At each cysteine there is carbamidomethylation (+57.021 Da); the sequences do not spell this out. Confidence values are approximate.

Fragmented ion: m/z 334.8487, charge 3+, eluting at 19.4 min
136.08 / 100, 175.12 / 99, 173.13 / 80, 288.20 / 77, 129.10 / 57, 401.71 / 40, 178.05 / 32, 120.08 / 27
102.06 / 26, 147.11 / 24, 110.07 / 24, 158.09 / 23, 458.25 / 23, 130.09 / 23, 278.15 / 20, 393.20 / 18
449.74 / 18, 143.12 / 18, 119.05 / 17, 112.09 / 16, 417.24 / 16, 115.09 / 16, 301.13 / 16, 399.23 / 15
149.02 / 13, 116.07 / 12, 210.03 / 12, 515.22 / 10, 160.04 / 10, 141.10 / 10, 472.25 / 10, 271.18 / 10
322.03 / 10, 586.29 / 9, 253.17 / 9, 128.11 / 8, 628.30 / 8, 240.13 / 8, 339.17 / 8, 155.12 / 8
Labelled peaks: [(175.12, "y1"), (288.20, "y2"), (417.24, "y3"), (401.71, "y6 2+"), (458.25, "y7 2+"), (472.25, "b4"), (586.29, "b5"), (158.09, "y1-NH3"), (271.18, "y2-NH3"), (399.23, "y3-H2O"), (628.30, "y5-H2O"), (393.20, "y6-NH3 2+"), (449.74, "y7-NH3 2+"), (173.13, "a2"), (515.22, "internal-RDNE"), (102.06, "Imm-E"), (112.09, "Imm-R-NH3")]
Rank 1: SLRDNELR
Assignment confidence: 99%
Monoisotopic mass: 1001.5254 Da; Error: -1.1 ppm; Explained intensity: 51%; Measured neutral mass: 1001.524 Da; Residues the ladder does not order: R3-D4

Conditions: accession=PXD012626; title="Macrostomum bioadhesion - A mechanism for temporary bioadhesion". The sample was prepared from Macrostomum lignano. Conditions of this sample: strain: DV1; material: adhesive footprints. For digestion, trypsin was used. For these measurements the instrument was Q Exactive and fragmentation was done by HCD.